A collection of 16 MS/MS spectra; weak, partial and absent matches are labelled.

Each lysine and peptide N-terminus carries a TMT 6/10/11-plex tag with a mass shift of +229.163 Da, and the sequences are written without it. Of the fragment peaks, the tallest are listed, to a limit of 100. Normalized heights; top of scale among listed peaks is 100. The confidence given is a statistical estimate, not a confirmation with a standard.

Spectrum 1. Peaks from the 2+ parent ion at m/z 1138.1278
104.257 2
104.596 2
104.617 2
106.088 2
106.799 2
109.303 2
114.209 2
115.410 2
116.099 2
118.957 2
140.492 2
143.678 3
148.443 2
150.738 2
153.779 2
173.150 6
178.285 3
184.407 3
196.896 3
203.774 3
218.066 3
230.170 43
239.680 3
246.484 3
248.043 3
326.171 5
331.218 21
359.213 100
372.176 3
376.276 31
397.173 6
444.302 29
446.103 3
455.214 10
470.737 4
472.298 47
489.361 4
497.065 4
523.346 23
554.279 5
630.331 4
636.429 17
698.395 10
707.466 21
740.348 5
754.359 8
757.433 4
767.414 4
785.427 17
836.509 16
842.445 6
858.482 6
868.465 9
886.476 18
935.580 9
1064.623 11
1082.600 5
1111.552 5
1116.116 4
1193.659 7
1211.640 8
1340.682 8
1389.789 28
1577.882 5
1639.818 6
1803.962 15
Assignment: EIPESTPVEEVEALFK
Est. probability: 99%
Lower-ranked matches: -
PTMs: only the fixed ones | Monoisotopic mass: 2274.2401 Da | Error: +0.4 ppm | Source protein: La ribonucleoprotein 4B (LARP4B, A0A8C0PTU4) | Position in protein: 1200-1215 | Taxon: Canis lupus | Observed mass: 2274.241 Da | Order not fixed by the main ion series: P3-E4, P7-V8
Matched peaks: 230.170 [intact tag], 326.171 [PVE internal], 331.218 [a1], 359.213 [b1], 376.276 [y1], 444.302 [a2], 455.214 [PVEE internal], 472.298 [b2], 523.346 [y2], 554.279 [PVEEV internal], 636.429 [y3], 698.395 [b4], 707.466 [y4], 757.433 [a5], 767.414 [b5-H2O], 785.427 [b5], 836.509 [y5], 858.482 [a6], 868.465 [b6-H2O], 886.476 [b6], 935.580 [y6], 1064.623 [y7], 1082.600 [b8], 1193.659 [y8], 1211.640 [b9], 1340.682 [b10], 1389.789 [y10], 1577.882 [y12], 1639.818 [b13], 1803.962 [y14]

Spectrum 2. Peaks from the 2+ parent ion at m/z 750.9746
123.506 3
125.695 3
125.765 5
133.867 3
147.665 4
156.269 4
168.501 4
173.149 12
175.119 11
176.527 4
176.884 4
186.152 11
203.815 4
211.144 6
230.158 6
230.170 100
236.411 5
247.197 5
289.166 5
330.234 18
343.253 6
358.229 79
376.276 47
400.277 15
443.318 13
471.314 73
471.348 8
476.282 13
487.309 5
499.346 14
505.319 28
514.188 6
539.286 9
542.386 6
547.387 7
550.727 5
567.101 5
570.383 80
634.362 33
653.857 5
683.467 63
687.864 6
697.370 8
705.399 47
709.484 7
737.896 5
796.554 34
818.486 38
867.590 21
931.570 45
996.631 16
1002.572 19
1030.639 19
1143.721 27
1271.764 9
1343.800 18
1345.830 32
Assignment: QLVLLAEEK
Est. probability: 99%
Lower-ranked matches: -
PTMs: only the fixed ones | Monoisotopic mass: 1499.9329 Da | Error: +1.2 ppm | Observed mass: 1499.935 Da | Order not fixed by the main ion series: none
Matched peaks: 230.170 [intact tag], 330.234 [a1], 358.229 [b1], 376.276 [y1], 443.318 [a2], 471.314 [b2], 487.309 [y2-H2O], 505.319 [y2], 542.386 [a3], 570.383 [b3], 634.362 [y3], 683.467 [b4], 705.399 [y4], 796.554 [b5], 818.486 [y5], 867.590 [b6], 931.570 [y6], 996.631 [b7], 1030.639 [y7], 1143.721 [y8]

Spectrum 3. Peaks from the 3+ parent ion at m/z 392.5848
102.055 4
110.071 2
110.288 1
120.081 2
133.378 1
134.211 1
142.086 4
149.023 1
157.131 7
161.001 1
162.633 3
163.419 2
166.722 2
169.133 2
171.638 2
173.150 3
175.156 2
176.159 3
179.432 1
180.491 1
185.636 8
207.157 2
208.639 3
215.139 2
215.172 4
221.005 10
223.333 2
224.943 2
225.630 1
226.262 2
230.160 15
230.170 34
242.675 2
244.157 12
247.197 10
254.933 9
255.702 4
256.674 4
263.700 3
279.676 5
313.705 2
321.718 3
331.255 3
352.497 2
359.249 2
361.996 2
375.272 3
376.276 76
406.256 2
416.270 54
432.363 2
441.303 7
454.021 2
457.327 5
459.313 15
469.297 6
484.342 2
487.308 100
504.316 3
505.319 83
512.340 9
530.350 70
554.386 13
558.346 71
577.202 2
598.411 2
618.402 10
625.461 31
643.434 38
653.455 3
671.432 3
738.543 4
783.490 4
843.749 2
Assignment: VASALEK
Est. probability: 80%
Lower-ranked matches: VSAALEK [5%]
Two adjacent residues could be the other way round.
Observed mass: 1174.733 Da
Matched peaks under the best match: 102.055 [immonium E], 230.170 [intact tag], 244.157 [y2-H2O^2], 359.249 [y1-NH3], 376.276 [y1], 459.313 [a3], 469.297 [b3-H2O], 487.308 [b3], 505.319 [y2], 530.350 [a4], 558.346 [b4], 618.402 [y3], 643.434 [a5], 671.432 [b5]

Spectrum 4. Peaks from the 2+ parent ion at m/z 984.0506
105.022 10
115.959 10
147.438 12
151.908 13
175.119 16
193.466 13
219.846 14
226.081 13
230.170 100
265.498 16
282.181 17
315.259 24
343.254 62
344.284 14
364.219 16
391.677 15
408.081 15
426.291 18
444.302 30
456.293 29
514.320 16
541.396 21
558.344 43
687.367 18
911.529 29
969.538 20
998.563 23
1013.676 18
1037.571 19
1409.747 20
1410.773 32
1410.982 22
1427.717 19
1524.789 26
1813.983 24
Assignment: ITNPWQSPSGTLPALR
Est. probability: 90%
Lower-ranked matches: -
PTMs: only the fixed ones | Monoisotopic mass: 1966.0839 Da | Error: +1.4 ppm | Source protein: Metaxin-1 (MTX1, A0A8C0PSL0) | Position in protein: 187-202 | Taxon: Canis lupus | Observed mass: 1966.087 Da | Order not fixed by the main ion series: P4-Q6, P8-L12, P13-L15
Matched peaks: 175.119 [y1], 230.170 [intact tag], 282.181 [LPA internal], 315.259 [a1], 343.254 [b1], 426.291 [b2-H2O], 444.302 [b2], 456.293 [y4], 558.344 [b3], 911.529 [y9], 969.538 [b6], 998.563 [y10], 1409.747 [y13]

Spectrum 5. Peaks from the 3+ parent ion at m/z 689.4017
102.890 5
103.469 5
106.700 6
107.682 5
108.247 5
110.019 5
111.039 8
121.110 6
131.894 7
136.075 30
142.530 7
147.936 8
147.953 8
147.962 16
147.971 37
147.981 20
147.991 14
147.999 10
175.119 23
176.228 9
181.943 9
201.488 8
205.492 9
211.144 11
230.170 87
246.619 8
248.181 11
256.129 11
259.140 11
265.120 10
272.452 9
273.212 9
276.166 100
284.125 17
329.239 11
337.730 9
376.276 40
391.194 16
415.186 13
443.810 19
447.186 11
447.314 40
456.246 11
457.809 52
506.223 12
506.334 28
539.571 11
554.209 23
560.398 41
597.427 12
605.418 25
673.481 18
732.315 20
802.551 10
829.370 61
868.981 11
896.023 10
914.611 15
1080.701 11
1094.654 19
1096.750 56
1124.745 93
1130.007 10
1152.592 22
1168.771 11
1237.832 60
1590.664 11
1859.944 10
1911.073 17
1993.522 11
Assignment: VVKEPLLPPEDDTR
Est. probability: 99%
Lower-ranked matches: -
PTMs: only the fixed ones | Monoisotopic mass: 2065.1825 Da | Error: +0.4 ppm | Source protein: Cadherin-1 (CDH1, F1PAA9) | Position in protein: 739-752 | Taxon: Canis lupus | Observed mass: 2065.183 Da | Order not fixed by the main ion series: V2-E4, P9-E10
Matched peaks: 175.119 [y1], 230.170 [intact tag], 259.140 [y2-NH3], 276.166 [y2], 329.239 [b1], 391.194 [y3], 415.186 [y7^2], 457.809 [b4^2], 506.223 [y4], 506.334 [b5^2], 554.209 [PPEDD internal], 732.315 [y6], 829.370 [y7], 896.023 [b12^2], 914.611 [b4], 1096.750 [a6], 1124.745 [b6], 1152.592 [y10], 1237.832 [b7]

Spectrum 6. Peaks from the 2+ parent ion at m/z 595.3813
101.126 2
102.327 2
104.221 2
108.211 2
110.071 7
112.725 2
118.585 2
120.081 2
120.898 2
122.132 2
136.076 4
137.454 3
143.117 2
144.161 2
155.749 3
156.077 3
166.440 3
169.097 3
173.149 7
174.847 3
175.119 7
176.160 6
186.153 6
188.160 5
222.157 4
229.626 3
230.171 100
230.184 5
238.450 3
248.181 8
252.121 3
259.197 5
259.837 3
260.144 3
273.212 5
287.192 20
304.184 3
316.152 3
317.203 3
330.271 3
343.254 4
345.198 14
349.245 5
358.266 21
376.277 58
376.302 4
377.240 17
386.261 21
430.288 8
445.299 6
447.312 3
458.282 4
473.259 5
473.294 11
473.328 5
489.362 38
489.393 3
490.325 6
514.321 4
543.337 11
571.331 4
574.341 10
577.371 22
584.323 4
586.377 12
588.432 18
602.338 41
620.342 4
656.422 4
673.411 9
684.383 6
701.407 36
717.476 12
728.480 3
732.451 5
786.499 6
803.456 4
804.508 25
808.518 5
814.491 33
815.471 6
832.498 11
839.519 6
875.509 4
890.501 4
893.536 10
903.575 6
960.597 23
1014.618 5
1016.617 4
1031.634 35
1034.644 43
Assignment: GVSEVIK
Est. probability: 80%
Lower-ranked matches: GVSEVLK [20%]
The sequence fits with Ile and with Leu.
Observed mass: 1188.748 Da
Matched peaks under the best match: 230.171 [intact tag], 259.197 [a1], 287.192 [b1], 316.152 [VSE internal], 358.266 [a2], 376.277 [y1], 386.261 [b2], 445.299 [a3], 473.294 [b3], 489.362 [y2], 574.341 [a4], 584.323 [b4-H2O], 586.377 [precursor-H2O^2], 588.432 [y3], 602.338 [b4], 673.411 [a5], 701.407 [b5], 717.476 [y4], 786.499 [y5-H2O], 804.508 [y5], 814.491 [b6], 903.575 [y6]

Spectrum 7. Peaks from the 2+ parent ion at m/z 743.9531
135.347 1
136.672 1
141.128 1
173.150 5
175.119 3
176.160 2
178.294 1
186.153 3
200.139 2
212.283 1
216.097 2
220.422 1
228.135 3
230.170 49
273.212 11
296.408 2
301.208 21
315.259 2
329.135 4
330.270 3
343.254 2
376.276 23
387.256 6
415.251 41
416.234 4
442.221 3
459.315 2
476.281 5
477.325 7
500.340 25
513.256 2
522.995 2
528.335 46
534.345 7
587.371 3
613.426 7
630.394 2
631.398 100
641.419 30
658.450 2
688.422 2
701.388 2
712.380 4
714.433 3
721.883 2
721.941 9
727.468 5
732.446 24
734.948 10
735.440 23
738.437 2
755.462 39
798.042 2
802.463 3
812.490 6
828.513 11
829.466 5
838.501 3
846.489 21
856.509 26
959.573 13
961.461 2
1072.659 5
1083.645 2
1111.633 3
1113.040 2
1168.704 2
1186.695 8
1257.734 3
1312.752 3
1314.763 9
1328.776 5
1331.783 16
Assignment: ANLLNTPGTK
Est. probability: 99%
Lower-ranked matches: -
PTMs: only the fixed ones | Monoisotopic mass: 1485.8921 Da | Error: -0.3 ppm | Source protein: Protein VAC14 homolog (VAC14, A0A8P0SP25) | Position in protein: 507-516 | Taxon: Canis lupus | Observed mass: 1485.892 Da | Order not fixed by the main ion series: none
Matched peaks: 200.139 [NL-CO internal], 216.097 [NT internal], 228.135 [NL internal], 230.170 [intact tag], 273.212 [a1], 301.208 [b1], 376.276 [y1], 387.256 [a2], 415.251 [b2], 459.315 [y2-H2O], 477.325 [y2], 500.340 [a3], 528.335 [b3], 534.345 [y3], 613.426 [a4], 631.398 [y4], 641.419 [b4], 714.433 [y5-H2O], 727.468 [a5], 732.446 [y5], 734.948 [precursor-H2O^2], 735.440 [precursor-NH3^2], 738.437 [b5-NH3], 755.462 [b5], 828.513 [a6], 829.466 [y6-NH3], 838.501 [b6-H2O], 846.489 [y6], 856.509 [b6], 959.573 [y7], 1072.659 [y8], 1111.633 [b9], 1186.695 [y9]

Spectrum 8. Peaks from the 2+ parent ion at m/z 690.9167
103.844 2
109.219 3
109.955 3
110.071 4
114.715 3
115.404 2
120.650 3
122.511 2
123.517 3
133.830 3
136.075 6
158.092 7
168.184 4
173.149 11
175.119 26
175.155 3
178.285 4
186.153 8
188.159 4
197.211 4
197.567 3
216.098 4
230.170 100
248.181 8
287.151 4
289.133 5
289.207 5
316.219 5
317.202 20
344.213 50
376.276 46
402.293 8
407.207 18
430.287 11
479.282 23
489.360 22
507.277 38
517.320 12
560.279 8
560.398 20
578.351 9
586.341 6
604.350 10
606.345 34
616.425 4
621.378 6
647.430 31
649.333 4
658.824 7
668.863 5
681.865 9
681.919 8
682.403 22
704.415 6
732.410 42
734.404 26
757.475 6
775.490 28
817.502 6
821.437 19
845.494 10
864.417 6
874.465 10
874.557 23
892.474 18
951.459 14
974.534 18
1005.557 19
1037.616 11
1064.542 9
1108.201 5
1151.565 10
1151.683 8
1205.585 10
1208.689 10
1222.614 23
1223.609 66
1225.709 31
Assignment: NYVQSALK
Est. probability: 99%
Lower-ranked matches: -
PTMs: only the fixed ones | Monoisotopic mass: 1379.8178 Da | Error: +0.7 ppm | Source protein: Ubiquitin carboxyl-terminal hydrolase 8 (USP8, A0A8C0TCC4) | Position in protein: 35-42 | Taxon: Canis lupus | Observed mass: 1379.819 Da | Order not fixed by the main ion series: none
Matched peaks: 136.075 [immonium Y], 216.098 [QS internal], 230.170 [intact tag], 316.219 [a1], 344.213 [b1], 376.276 [y1], 479.282 [a2], 489.360 [y2], 507.277 [b2], 560.398 [y3], 578.351 [a3], 606.345 [b3], 647.430 [y4], 682.403 [precursor-NH3^2], 734.404 [b4], 757.475 [y5-H2O], 775.490 [y5], 821.437 [b5], 874.465 [b6-H2O], 874.557 [y6], 892.474 [b6], 1005.557 [b7], 1037.616 [y7]

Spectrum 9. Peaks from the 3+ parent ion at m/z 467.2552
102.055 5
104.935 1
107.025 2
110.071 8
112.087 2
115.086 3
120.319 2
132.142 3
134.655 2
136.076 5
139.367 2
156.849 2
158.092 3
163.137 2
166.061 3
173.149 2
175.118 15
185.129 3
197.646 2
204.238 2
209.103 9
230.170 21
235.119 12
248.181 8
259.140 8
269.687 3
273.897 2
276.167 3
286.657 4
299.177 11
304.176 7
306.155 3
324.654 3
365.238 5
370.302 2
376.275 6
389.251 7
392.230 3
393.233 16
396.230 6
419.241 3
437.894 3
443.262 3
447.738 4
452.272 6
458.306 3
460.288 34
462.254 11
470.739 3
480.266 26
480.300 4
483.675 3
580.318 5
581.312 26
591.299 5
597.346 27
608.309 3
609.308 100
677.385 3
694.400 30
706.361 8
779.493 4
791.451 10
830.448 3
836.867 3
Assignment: YSEPPHALTR
Est. probability: 99%
Lower-ranked matches: -
PTMs: only the fixed ones | Monoisotopic mass: 1398.7459 Da | Error: -1.5 ppm | Observed mass: 1398.744 Da | Order not fixed by the main ion series: none
Matched peaks: 102.055 [immonium E], 110.071 [immonium H], 112.087 [immonium R-NH3], 136.076 [immonium Y], 158.092 [y1-NH3], 175.118 [y1], 185.129 [AL internal], 209.103 [HA internal], 230.170 [intact tag], 235.119 [PH internal], 259.140 [y2-NH3], 276.167 [y2], 299.177 [y5^2], 306.155 [PHA internal], 365.238 [a1], 389.251 [y3], 393.233 [b1], 396.230 [y7^2], 419.241 [PHAL internal], 443.262 [y4-NH3], 452.272 [a2], 460.288 [y4], 462.254 [b2-H2O], 470.739 [b6^2], 480.266 [b2], 580.318 [y5-NH3], 581.312 [a3], 591.299 [b3-H2O], 597.346 [y5], 609.308 [b3], 694.400 [y6], 706.361 [b4], 791.451 [y7]

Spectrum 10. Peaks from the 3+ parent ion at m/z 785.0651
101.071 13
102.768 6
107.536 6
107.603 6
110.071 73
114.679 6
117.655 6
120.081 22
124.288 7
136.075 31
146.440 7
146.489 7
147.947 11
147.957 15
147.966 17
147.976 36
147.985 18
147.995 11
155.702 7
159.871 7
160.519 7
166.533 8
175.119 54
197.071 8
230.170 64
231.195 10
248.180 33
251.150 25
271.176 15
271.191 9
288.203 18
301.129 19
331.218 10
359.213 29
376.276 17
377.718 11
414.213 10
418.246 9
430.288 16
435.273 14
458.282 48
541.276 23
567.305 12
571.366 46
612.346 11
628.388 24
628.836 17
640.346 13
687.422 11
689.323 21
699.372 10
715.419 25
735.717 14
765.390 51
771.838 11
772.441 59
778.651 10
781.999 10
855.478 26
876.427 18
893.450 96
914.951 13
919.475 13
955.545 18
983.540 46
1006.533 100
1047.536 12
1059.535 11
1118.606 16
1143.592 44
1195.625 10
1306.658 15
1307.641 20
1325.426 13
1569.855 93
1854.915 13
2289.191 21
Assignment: EVLGSGM[+15.9949]QYHLQSNEFLR
Est. probability: 99%
Lower-ranked matches: -
PTMs: oxidation on M7 | Monoisotopic mass: 2352.1735 Da | Error: -0.0 ppm | Observed mass: 2352.173 Da | Order not fixed by the main ion series: S13-E15
Matched peaks: 101.071 [immonium Q], 110.071 [immonium H], 120.081 [immonium F], 136.075 [immonium Y], 175.119 [y1], 230.170 [intact tag], 251.150 [HL internal], 271.176 [y2-NH3], 288.203 [y2], 301.129 [YH internal], 331.218 [a1], 359.213 [b1], 414.213 [YHL internal], 418.246 [y3-NH3], 430.288 [a2], 435.273 [y3], 458.282 [b2], 571.366 [b3], 628.388 [b4], 687.422 [a5], 715.419 [b5], 765.390 [y6], 772.441 [b6], 855.478 [b7-CH4SO], 876.427 [y7-NH3], 893.450 [y7], 919.475 [b7], 983.540 [b8-CH4SO], 1006.533 [y8], 1047.536 [b8], 1143.592 [y9], 1306.658 [y10], 1854.915 [b15-CH4SO]

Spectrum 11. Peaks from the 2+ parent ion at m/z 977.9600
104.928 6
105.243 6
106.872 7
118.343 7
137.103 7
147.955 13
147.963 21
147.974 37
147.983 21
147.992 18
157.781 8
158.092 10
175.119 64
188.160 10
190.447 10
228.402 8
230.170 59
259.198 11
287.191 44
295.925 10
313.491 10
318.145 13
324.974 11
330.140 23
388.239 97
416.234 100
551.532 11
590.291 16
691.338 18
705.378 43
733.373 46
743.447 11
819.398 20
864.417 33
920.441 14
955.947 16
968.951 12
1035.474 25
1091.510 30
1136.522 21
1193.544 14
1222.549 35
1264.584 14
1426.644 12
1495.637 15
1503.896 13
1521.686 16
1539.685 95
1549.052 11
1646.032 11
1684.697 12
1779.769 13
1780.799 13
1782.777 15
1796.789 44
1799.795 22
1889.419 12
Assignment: GEP[+15.9949]GFMGNTGATGSVGDR
Est. probability: 90%
Lower-ranked matches: GEPGFM[+15.9949]GNTGATGSVGDR [5%]
The fragments leave the site open.
PTMs: oxidation on P3 | Monoisotopic mass: 1953.9053 Da | Error: +0.1 ppm | Observed mass: 1953.905 Da | Order not fixed by the main ion series: G4-F5, G7-N8, G13-D17
Matched peaks under the best match: 158.092 [y1-NH3], 175.119 [y1], 230.170 [intact tag], 259.198 [a1], 287.191 [b1], 318.145 [P[+15.9949]GF internal], 330.140 [y3-NH3], 388.239 [a2], 416.234 [b2], 590.291 [y6], 691.338 [y7], 705.378 [a5], 733.373 [b5], 819.398 [y9], 864.417 [b6], 920.441 [y10], 968.951 [precursor-H2O^2], 1035.474 [b8], 1091.510 [y12], 1136.522 [b9], 1193.544 [b10], 1222.549 [y13], 1264.584 [b11], 1426.644 [y15], 1521.686 [y16-H2O], 1539.685 [y16], 1780.799 [b17]

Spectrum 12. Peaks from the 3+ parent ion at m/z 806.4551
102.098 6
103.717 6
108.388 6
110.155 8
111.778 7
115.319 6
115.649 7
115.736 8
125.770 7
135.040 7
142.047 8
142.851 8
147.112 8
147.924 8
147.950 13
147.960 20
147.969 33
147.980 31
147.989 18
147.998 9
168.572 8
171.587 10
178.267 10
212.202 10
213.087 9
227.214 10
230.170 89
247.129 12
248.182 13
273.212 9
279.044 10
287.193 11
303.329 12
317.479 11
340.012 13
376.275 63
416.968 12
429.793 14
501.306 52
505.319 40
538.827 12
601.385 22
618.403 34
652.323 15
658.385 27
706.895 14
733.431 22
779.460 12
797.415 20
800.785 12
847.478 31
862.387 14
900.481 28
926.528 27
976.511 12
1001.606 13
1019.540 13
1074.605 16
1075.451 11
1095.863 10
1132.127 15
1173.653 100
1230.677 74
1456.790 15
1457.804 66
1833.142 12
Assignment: GKLEDGDGINLNDIEK
Est. probability: 99%
Lower-ranked matches: -
PTMs: only the fixed ones | Monoisotopic mass: 2416.3418 Da | Error: +0.7 ppm | Source protein: CBP80/20-dependent translation initiation factor (CTIF, A0A8C0LVN5) | Position in protein: 314-329 | Taxon: Canis lupus | Observed mass: 2416.343 Da | Order not fixed by the main ion series: K2-D5, G6-D7
Matched peaks: 230.170 [intact tag], 287.193 [b1], 376.275 [y1], 501.306 [b5^2], 505.319 [y2], 618.403 [y3], 733.431 [y4], 800.785 [precursor-NH3^3], 847.478 [y5], 900.481 [b13^2], 1001.606 [b5], 1074.605 [y7], 1173.653 [b7], 1230.677 [b8], 1457.804 [b10]

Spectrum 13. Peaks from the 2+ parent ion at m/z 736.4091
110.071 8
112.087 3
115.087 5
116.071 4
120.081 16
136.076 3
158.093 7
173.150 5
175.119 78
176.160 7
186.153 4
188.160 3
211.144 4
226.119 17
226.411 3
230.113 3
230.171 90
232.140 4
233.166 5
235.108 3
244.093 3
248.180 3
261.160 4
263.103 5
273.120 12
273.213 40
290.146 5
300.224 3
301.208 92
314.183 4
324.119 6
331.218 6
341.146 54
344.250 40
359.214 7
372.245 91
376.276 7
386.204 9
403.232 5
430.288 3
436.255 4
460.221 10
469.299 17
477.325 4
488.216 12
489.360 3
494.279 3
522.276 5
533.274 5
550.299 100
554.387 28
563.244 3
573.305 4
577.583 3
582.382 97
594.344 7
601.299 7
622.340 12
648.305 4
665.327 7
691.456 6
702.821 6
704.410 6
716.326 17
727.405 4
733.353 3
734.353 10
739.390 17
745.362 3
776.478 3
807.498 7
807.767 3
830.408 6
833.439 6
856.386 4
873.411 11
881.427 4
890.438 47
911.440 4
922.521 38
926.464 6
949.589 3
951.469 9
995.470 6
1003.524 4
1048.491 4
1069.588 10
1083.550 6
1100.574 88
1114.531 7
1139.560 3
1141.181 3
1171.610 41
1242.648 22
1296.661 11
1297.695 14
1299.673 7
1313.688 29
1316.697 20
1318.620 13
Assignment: AAPLPQDFLDR
Est. probability: 99%
Lower-ranked matches: -
PTMs: only the fixed ones | Monoisotopic mass: 1470.8034 Da | Error: +0.2 ppm | Observed mass: 1470.804 Da | Order not fixed by the main ion series: P5-Q6
Matched peaks: 112.087 [immonium R-NH3], 120.081 [immonium F], 158.093 [y1-NH3], 175.119 [y1], 211.144 [PL internal], 226.119 [PQ internal], 230.171 [intact tag], 233.166 [FL-CO internal], 235.108 [DF-CO internal], 244.093 [QD internal], 261.160 [FL internal], 263.103 [DF internal], 273.120 [y2-NH3], 273.213 [a1], 290.146 [y2], 301.208 [b1], 341.146 [PQD internal], 344.250 [a2], 372.245 [b2], 386.204 [y3-NH3], 403.232 [y3], 436.255 [PLPQ internal], 469.299 [b3], 488.216 [PQDF internal], 533.274 [y4-NH3], 550.299 [y4], 554.387 [a4], 582.382 [b4], 601.299 [PQDFL internal], 648.305 [y5-NH3], 665.327 [y5], 716.326 [PQDFLD internal], 727.405 [precursor-H2O^2], 807.498 [b6], 873.411 [y7-NH3], 890.438 [y7], 922.521 [b7], 1003.524 [y8], 1069.588 [b8], 1083.550 [y9-NH3], 1100.574 [y9], 1171.610 [y10], 1297.695 [b10]

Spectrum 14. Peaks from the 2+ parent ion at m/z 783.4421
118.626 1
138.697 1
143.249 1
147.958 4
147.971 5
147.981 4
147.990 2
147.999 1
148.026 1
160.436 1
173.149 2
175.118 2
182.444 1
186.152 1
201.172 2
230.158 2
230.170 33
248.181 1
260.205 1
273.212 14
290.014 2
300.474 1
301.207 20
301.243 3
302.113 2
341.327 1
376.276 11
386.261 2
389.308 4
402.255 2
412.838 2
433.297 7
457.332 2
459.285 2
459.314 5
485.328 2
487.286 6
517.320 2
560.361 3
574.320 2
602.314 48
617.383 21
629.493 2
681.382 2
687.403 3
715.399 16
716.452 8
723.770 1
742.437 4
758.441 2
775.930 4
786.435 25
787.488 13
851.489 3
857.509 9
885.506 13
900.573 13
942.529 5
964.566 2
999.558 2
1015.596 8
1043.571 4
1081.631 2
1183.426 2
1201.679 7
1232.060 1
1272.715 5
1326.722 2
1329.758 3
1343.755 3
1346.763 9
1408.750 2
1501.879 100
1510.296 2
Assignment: AWDIAVGTM[+15.9949]K
Est. probability: 99%
Lower-ranked matches: -
PTMs: oxidation on M9 | Monoisotopic mass: 1564.8689 Da | Error: +0.5 ppm | Source protein: peptidylprolyl isomerase (FKBP4, E2QWF5) | Position in protein: 89-98 | Taxon: Canis lupus | Observed mass: 1564.870 Da | Order not fixed by the main ion series: none
Matched peaks: 230.170 [intact tag], 273.212 [a1], 301.207 [b1], 376.276 [y1], 459.314 [y2-CH4SO], 487.286 [b2], 560.361 [y3-CH4SO], 574.320 [a3], 602.314 [b3], 617.383 [y4-CH4SO], 681.382 [y4], 687.403 [a4], 715.399 [b4], 716.452 [y5-CH4SO], 758.441 [a5], 786.435 [b5], 787.488 [y6-CH4SO], 851.489 [y6], 857.509 [a6], 885.506 [b6], 900.573 [y7-CH4SO], 942.529 [b7], 964.566 [y7], 1015.596 [y8-CH4SO], 1043.571 [b8], 1201.679 [y9-CH4SO]

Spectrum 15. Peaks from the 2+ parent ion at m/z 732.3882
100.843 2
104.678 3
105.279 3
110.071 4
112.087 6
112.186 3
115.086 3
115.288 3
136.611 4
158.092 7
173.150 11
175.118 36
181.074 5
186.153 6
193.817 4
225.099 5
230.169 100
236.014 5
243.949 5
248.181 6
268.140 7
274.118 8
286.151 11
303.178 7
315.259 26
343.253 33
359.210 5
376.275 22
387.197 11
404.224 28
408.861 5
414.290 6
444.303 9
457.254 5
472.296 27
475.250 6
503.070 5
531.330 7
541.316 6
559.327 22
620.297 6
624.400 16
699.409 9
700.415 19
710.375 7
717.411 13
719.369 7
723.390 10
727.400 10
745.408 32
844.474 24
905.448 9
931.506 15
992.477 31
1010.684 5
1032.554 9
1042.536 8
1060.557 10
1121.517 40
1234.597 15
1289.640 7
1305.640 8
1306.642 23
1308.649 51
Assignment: IESWVSETQR
Est. probability: 99%
Lower-ranked matches: -
PTMs: only the fixed ones | Monoisotopic mass: 1462.7619 Da | Error: -0.0 ppm | Source protein: SECIS binding protein 2 like (SECISBP2L, A0A8C0Z1V8) | Position in protein: 1018-1027 | Taxon: Canis lupus | Observed mass: 1462.762 Da | Order not fixed by the main ion series: none
Matched peaks: 112.087 [immonium R-NH3], 158.092 [y1-NH3], 175.118 [y1], 230.169 [intact tag], 274.118 [SW internal], 286.151 [y2-NH3], 303.178 [y2], 315.259 [a1], 343.253 [b1], 387.197 [y3-NH3], 404.224 [y3], 444.303 [a2], 472.296 [b2], 531.330 [a3], 541.316 [b3-H2O], 559.327 [b3], 620.297 [y5], 717.411 [a4], 719.369 [y6], 727.400 [b4-H2O], 745.408 [b4], 844.474 [b5], 905.448 [y7], 931.506 [b6], 992.477 [y8], 1032.554 [a7], 1042.536 [b7-H2O], 1060.557 [b7], 1121.517 [y9]

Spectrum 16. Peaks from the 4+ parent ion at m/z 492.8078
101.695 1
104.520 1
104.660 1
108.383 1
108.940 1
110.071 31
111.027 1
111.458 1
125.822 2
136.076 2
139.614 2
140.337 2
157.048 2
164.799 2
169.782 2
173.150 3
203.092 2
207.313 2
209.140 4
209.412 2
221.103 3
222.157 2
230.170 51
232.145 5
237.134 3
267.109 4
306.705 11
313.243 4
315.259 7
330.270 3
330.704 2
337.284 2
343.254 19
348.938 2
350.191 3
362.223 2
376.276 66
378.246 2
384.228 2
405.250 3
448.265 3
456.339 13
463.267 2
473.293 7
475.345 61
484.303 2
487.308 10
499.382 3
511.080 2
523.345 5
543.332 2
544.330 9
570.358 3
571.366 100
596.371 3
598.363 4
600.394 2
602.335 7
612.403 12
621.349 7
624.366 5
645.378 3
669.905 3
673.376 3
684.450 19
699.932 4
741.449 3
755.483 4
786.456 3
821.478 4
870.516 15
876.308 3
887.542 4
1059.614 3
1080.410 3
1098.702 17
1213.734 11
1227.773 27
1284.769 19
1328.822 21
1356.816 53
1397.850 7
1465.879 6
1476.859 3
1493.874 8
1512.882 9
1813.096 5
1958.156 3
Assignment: LLDIADKEHVK
Est. probability: 99%
Lower-ranked matches: -
PTMs: only the fixed ones | Monoisotopic mass: 1967.2024 Da | Error: -0.2 ppm | Source protein: Replication factor C subunit 4 (RFC4, A0A8C0T1X4) | Position in protein: 210-220 | Taxon: Canis lupus | Observed mass: 1967.202 Da | Order not fixed by the main ion series: none
Matched peaks: 110.071 [immonium H], 209.140 [HV-CO internal], 230.170 [intact tag], 237.134 [HV internal], 267.109 [EH internal], 306.705 [y3^2], 315.259 [a1], 343.254 [b1], 362.223 [y4-H2O^2], 376.276 [y1], 405.250 [y6^3], 456.339 [b2], 473.293 [DK internal], 475.345 [y2], 487.308 [KE internal], 544.330 [ADK internal], 571.366 [b3], 598.363 [y6-H2O^2], 602.335 [DKE internal], 612.403 [y3], 624.366 [KEH internal], 669.905 [b8-H2O^2], 673.376 [ADKE internal], 684.450 [b4], 741.449 [y4], 755.483 [b5], 870.516 [b6], 1098.702 [y5], 1213.734 [y6], 1227.773 [b7], 1284.769 [y7], 1328.822 [a8], 1356.816 [b8], 1397.850 [y8], 1465.879 [a9], 1476.859 [b9-NH3], 1493.874 [b9], 1512.882 [y9]

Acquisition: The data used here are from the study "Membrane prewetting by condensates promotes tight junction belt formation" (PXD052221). Species: Canis lupus familiaris. Time-resolved APEX2 proximity proteomics of ZO-1 in MDCK-II cells after a calcium switch, to follow how tight junction composition changes during belt assembly. Samples are compared with the calcium-depleted state (time zero) using TMT10plex labelling. Digestion was done with trypsin. The experiment used Orbitrap Fusion Lumos as its mass spectrometer.